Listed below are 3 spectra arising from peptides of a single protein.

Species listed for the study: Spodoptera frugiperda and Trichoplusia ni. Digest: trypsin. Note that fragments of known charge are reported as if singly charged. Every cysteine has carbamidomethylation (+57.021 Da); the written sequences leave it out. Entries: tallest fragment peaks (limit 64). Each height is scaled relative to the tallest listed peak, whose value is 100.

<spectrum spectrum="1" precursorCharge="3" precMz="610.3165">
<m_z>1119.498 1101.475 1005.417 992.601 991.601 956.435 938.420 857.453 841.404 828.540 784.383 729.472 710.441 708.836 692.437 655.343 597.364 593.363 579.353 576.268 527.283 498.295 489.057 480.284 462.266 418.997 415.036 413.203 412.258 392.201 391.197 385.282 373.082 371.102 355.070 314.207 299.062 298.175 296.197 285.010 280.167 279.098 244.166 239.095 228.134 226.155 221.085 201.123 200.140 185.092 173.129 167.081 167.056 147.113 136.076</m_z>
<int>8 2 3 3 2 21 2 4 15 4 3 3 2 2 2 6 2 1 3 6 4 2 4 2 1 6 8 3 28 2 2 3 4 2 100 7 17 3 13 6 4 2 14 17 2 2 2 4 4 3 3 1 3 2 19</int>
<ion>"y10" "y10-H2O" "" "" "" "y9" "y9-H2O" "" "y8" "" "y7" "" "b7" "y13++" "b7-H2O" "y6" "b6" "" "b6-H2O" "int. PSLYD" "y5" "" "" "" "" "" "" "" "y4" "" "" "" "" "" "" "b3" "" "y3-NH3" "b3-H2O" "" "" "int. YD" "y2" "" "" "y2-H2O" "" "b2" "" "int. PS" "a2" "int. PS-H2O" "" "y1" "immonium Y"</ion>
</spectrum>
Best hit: LSIVPSLYDGEQDPAPK 0.99

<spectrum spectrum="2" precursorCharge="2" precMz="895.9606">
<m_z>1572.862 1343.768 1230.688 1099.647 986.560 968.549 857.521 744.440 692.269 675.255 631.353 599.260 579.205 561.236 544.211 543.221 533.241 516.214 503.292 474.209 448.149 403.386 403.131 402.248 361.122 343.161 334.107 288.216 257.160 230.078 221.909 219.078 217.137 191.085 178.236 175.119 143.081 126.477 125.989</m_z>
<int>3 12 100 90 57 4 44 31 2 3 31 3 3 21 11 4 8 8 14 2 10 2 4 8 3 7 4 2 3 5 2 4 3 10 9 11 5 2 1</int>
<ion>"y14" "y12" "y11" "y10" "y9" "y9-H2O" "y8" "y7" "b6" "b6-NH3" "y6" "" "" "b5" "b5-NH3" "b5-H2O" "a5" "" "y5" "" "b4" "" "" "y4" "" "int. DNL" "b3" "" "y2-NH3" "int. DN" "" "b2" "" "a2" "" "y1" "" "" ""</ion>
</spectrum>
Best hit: SMDNLMLELLQTGAVR 0.99

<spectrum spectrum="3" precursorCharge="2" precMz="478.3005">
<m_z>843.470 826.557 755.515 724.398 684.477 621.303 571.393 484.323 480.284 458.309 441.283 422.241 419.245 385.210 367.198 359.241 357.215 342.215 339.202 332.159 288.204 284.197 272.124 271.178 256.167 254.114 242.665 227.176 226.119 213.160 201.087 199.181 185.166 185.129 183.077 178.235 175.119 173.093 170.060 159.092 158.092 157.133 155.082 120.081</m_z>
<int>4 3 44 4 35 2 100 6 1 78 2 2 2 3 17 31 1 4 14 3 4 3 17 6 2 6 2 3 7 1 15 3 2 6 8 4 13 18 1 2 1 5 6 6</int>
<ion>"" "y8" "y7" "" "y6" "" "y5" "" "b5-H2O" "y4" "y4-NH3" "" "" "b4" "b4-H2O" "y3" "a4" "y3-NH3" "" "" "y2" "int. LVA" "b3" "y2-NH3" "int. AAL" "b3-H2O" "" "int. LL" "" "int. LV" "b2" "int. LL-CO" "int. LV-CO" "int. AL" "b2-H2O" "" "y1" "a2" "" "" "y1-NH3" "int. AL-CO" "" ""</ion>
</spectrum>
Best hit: EAALLVALR 0.99

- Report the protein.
  28S ribosomal protein S22, mitochondrial (LOC113491756, A0A7E5V8U9, Trichoplusia ni).

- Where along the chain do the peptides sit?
  LSIVPSLYDGEQDPAPK (30-46), SMDNLMLELLQTGAVR (262-277), EAALLVALR (278-286).

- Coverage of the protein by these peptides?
  42 of the 376 residues, or 11%.